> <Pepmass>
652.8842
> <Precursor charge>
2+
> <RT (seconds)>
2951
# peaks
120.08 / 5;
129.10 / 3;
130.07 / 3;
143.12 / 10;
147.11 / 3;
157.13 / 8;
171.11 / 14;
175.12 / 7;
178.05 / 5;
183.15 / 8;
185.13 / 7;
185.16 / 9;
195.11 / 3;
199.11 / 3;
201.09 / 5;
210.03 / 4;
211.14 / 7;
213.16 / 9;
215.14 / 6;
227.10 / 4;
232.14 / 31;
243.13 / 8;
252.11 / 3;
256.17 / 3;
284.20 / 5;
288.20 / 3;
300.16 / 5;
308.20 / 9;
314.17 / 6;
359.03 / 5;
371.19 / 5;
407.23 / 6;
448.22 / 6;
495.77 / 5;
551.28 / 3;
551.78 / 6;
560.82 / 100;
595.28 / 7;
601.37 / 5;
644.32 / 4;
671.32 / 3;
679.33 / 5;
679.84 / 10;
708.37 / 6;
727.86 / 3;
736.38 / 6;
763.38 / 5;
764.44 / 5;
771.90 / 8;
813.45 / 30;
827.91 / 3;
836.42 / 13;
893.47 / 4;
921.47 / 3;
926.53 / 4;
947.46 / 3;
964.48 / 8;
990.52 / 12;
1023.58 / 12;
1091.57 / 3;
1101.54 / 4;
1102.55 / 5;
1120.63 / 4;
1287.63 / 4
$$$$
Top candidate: AIPPIPDEVVVR (prob. 0.99)
PTMs: none | Elemental formula: C60H101N15O17 | Error: +3.0 ppm | Matched intensity: 37% | Backbone bonds with an ion: 6 of 11 | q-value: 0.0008 | Observed mass: 1303.754 Da | Stretches of unproven order: A1-I2, P6-D7, E8-V11
Fragment annotation: y1 +R at 175.12 | y5 at 601.37 | y7 +PD at 813.45 | y7(2+) at 407.23 | y8 +I at 926.53 | y9 +P at 1023.58 | y10 +P at 1120.63 | y10(2+) at 560.82 | b2 +AI at 185.13 | a2 at 157.13 | int. IPP at 308.20
Probably co-isolated: LGLEALAANHQQLFTDGR, charge 3, m/z 652.01; its peaks: b2 at 171.11 | y2 at 232.14 | b3 at 284.20 | y4 at 448.22 | y5 at 595.28 | y6 at 708.37 | y7 at 836.42 | y8 at 964.48 | y9 at 1101.54

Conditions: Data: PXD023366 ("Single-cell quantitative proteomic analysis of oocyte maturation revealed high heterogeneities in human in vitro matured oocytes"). Sample species: Homo sapiens. Digest: trypsin. Mass spectrometer: Q Exactive HF. Fragmentation method: HCD.